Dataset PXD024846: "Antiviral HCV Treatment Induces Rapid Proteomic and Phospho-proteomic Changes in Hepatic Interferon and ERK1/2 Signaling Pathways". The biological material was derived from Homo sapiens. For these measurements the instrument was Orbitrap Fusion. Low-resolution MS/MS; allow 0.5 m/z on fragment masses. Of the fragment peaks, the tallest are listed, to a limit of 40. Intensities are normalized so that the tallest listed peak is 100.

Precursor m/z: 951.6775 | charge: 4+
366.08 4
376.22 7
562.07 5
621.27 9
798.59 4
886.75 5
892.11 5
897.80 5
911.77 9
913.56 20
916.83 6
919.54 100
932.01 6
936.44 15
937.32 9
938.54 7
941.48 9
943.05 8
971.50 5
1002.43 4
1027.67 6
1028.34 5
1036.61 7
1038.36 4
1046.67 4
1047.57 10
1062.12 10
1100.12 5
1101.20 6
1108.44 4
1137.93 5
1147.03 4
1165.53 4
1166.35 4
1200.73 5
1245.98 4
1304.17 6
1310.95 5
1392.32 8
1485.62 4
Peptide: unknown
Observed mass: 3802.681 Da